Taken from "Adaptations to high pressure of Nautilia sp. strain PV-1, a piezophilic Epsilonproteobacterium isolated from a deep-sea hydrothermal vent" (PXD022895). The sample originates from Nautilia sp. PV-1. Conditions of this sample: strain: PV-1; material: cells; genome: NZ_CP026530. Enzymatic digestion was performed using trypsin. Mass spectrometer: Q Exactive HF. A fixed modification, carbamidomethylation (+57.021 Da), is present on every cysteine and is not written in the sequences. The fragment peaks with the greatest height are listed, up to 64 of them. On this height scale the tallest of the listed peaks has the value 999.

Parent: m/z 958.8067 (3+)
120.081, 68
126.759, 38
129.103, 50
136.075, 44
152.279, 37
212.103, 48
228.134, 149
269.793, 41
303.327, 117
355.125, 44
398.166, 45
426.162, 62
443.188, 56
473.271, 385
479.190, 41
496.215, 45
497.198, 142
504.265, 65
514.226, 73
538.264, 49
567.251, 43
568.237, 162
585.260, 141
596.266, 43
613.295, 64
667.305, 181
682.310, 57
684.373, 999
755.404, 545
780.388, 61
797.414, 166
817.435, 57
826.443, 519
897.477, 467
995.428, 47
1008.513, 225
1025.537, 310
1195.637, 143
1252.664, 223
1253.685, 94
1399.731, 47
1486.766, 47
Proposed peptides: {"AANDAAAVISVGTCSSFGGIQAAAPNPTGAK": "high"}
Formula: C121H196N36O43S; Theoretical neutral mass: 2873.3978 Da; Share of listed intensity explained: 88%; Observed mass: 2873.398 Da; Order not shown by the fragments: A1-A5, V8-I9, S10-S15, G19-I20, P25-N26, P27-K31
Identified fragments:
120.081, 68 immonium F
126.759, 38 ?
129.103, 50 y1-H2O
136.075, 44 ?
152.279, 37 ?
212.103, 48 internal PN
228.134, 149 y5-H2O²⁺
269.793, 41 ?
303.327, 117 ?
355.125, 44 b4-NH3
398.166, 45 ?
426.162, 62 b5-NH3
443.188, 56 b5
473.271, 385 y5
479.190, 41 ?
496.215, 45 b6-H2O
497.198, 142 b6-NH3
504.265, 65 y11-H2O²⁺
514.226, 73 b6
538.264, 49 internal PNPTGA
567.251, 43 b7-H2O
568.237, 162 b7-NH3
585.260, 141 b7
596.266, 43 ?
613.295, 64 ?
667.305, 181 b8-NH3
682.310, 57 ?
684.373, 999 y7
755.404, 545 y8
780.388, 61 b9-NH3
797.414, 166 b9
817.435, 57 ?
826.443, 519 y9
897.477, 467 y10
995.428, 47 ?
1008.513, 225 y11-NH3
1025.537, 310 y11
1195.637, 143 y13
1252.664, 223 y14
1253.685, 94 ?
1399.731, 47 y15
1486.766, 47 y16